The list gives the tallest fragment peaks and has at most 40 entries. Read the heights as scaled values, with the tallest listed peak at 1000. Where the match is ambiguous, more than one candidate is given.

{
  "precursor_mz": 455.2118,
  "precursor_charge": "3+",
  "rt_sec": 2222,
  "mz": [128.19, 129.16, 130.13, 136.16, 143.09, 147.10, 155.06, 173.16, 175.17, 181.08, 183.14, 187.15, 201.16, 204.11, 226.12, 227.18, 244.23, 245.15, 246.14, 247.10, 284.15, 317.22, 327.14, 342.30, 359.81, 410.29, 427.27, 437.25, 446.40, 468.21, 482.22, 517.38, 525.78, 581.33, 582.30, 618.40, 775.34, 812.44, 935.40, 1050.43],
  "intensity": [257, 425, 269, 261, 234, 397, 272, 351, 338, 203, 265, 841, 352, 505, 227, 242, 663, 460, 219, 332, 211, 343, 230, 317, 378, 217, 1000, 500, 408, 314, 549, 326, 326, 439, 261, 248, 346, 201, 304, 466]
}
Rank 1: VTIDC[+57.0215]GHVFC[+57.0215]R
Assignment confidence: 0.99
Other possibilities: none close
Mods: carbamidomethylation on C5 and carbamidomethylation on C10
Mass error: -2.7 ppm
Matched intensity: 33%
From protein: Tripartite motif-containing protein 26 (TRIM26, Q12899)
Protein positions: 27-37
Taxon: Homo sapiens
Peptide ends: one end was not made by the enzyme
Stretches of unproven order: V1-T2, F9-C10
Assigned peaks: {"a2": 173.16, "y1": 175.17, "b2-H2O": 183.14, "b2": 201.16, "y2-H2O": 317.22, "y5(2+)": 359.81, "y7(2+)": 468.21, "y3": 482.22, "y8(2+)": 525.78, "y4": 581.33, "y6": 775.34, "y7": 935.40, "y8": 1050.43}

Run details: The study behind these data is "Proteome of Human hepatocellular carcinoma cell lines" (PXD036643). The analysed material came from Homo sapiens. Sample details: run type: fraction series; strain: HCCLM3; material: cultured cells; health: hepatocellular carcinoma; medium: DMEM with 10% fetal bovine serum; extract: whole-cell lysate tryptic peptides, high-pH reversed-phase fractionated; fraction: 4. Proteins were subjected to digestion with trypsin. Instrument: Q Exactive HF (fragmentation by HCD). Expect fragment mass errors of up to 0.5 m/z.